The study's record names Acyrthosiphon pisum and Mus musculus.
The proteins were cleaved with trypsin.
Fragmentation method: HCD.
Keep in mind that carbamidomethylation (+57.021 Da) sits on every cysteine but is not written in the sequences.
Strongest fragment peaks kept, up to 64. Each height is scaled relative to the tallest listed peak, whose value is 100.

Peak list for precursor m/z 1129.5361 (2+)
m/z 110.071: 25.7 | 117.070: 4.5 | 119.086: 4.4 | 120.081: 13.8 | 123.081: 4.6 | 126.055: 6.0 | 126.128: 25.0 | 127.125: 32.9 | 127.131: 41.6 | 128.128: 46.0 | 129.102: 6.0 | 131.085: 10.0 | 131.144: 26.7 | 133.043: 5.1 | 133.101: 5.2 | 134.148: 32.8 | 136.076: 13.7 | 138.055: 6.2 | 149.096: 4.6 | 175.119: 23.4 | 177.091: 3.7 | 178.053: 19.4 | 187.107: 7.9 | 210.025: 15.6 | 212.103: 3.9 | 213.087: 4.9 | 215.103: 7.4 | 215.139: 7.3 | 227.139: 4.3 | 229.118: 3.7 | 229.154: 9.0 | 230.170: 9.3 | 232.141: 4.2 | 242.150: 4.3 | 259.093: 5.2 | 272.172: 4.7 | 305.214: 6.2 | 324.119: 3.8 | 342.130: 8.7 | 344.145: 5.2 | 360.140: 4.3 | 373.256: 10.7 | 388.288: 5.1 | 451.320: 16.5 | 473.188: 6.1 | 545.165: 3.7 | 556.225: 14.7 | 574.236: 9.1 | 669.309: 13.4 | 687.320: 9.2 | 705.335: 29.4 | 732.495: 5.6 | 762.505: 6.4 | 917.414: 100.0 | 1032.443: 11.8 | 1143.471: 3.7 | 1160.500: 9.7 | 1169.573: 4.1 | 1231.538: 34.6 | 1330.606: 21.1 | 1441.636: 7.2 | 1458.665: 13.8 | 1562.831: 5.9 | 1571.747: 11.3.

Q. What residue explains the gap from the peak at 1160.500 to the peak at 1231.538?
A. The step is 71.038; alanine (A) has residue mass 71.037 and matches it.

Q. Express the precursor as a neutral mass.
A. 2257.058 Da; that is (m/z − 1.00728) times 2.

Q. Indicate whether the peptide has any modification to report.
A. No, there is none to report.

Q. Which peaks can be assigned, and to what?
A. y1 at 175.119; y3 at 373.256; y6 at 705.335; y8 at 917.414; y9 at 1032.443; y10 at 1160.500; y11 at 1231.538; y12 at 1330.606; y13 at 1458.665; y14 at 1571.747; b2 at 215.103; b3 at 344.145; b4 at 473.188; b5 at 574.236; b6 at 687.320; y10-NH3 at 1143.471; y13-NH3 at 1441.636; b5-H2O at 556.225; b6-H2O at 669.309; a2 at 187.107; internal DP at 213.087; internal TL at 215.139; internal VE at 229.118; internal LQ at 242.150; internal EE at 259.093; internal EET-H2O at 342.130; internal EET at 360.140; internal PDCGD at 545.165; immonium C(cam) at 133.043

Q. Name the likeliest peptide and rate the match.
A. DVEETLLQVAQDPDCGDVVR [confident]

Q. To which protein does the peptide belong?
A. Phosphatidate cytidylyltransferase, mitochondrial (Tamm41, Q3TUH1, Mus musculus), residues 271 to 290.

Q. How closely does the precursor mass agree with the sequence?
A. The calculated m/z equals 1129.5339; accordingly, the error equals +2.0 ppm.